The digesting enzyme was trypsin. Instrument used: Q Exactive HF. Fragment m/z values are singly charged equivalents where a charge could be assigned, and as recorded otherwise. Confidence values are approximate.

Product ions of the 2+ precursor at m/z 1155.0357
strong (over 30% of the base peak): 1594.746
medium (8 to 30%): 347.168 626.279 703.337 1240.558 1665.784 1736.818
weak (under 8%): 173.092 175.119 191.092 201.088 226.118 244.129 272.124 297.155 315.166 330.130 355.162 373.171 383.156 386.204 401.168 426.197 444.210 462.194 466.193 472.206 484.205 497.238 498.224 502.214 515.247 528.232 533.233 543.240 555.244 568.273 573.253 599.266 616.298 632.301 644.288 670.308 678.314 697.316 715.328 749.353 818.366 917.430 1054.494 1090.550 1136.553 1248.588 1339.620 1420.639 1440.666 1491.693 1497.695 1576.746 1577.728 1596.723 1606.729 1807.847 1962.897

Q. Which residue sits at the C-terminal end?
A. Arginine, written R.

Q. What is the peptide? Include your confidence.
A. TAAEEAAAPGTVGEHVDAVADGDR
ID confidence: 99%

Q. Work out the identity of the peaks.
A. y16 (1594.746) | y17 (1665.784) | y7 (703.337) | y18 (1736.818) | y12 (1240.558) | y3 (347.168) | b7-H2O (626.279) | b7 (644.288) | y5 (533.233) | y10 (1054.494) | b6-H2O (555.244) | y16-H2O (1576.746) | b6 (573.253) | b8-H2O (697.316) | y15 (1497.695) | b8 (715.328) | internal AEE (330.130) | y1 (175.119) | y8 (818.366) | y19 (1807.847) | y13 (1339.620) | internal AAEE (401.168) | y16-NH3 (1577.728) | b4 (373.171) | b3 (244.129) | b5-H2O (484.205) | b2 (173.092) | internal AE (201.088) | b21 (1962.897) | y9 (917.430) | b4-H2O (355.162) | b5 (502.214) | y14 (1440.666) | internal AAE (272.124) | y13^2 (670.308) | y6 (632.301) | internal GTVG (315.166) | b17 (1606.729) | b16 (1491.693) | b3-H2O (226.118) | a7 (616.298) | internal AAPG (297.155) | y4 (462.194) | y15^2 (749.353)

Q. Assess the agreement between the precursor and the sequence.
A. Against the calculated m/z of 1155.0356, the error is 0.0 ppm.

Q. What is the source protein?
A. DUF3027 domain-containing protein (SRIMR7_16030, A0ABY3Z134), residues 19 to 42.

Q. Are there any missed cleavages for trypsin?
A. The peptide contains none.

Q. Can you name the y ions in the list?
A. y1, y3, y4, y5, y6, y7, y8, y9, y10, y12, y13, y14, y15, y16, y17, y18 and y19.